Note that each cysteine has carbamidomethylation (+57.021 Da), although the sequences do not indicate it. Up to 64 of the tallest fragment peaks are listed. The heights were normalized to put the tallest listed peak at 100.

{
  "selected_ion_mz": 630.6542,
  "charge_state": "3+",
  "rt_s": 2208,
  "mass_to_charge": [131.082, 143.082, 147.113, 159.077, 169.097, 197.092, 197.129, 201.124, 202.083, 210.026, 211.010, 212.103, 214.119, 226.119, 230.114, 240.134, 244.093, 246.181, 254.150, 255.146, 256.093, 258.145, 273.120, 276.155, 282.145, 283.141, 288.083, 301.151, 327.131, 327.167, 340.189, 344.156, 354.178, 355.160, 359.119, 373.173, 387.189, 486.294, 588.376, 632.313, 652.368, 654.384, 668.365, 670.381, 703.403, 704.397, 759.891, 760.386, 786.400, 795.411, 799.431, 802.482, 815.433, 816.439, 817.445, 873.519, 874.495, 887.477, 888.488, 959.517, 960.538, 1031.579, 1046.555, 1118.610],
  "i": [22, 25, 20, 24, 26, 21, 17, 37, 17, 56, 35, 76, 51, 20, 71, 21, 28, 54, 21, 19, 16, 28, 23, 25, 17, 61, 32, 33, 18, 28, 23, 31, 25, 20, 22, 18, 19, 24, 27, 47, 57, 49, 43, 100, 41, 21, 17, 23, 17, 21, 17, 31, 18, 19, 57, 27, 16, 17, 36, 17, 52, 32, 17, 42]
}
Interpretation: AASAAGDDLSASAVDVKDVK (0.99)
Modifications: none
Elemental formula: C78H132N22O32
Error: +1.6 ppm
Bond coverage: 13 of 19
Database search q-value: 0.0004
Measured neutral mass: 1888.941 Da
Order not shown by the fragments: G6-L9, V16-D18
Fragment ions: 143.082 (b2) | 147.113 (y1) | 212.103 (b3-H2O) | 230.114 (b3) | 240.134 (internal-SAV-H2O) | 244.093 (internal-AGD) | 246.181 (y2) | 258.145 (internal-SAV) | 283.141 (b4-H2O) | 288.083 (internal-GDD) | 301.151 (b4) | 354.178 (b5-H2O) | 359.119 (internal-AGDD) | 373.173 (internal-SAVD) | 387.189 (internal-DLSA) | 588.376 (y5) | 703.403 (y6) | 759.891 (y15++) | 760.386 (y15++ isotope) | 786.400 (y16-H2O++) | 795.411 (y16++) | 802.482 (y7) | 873.519 (y8) | 960.538 (y9) | 1031.579 (y10) | 1118.610 (y11)

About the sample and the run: Proteins were subjected to digestion with trypsin. Run on Q Exactive HF, fragmented with HCD.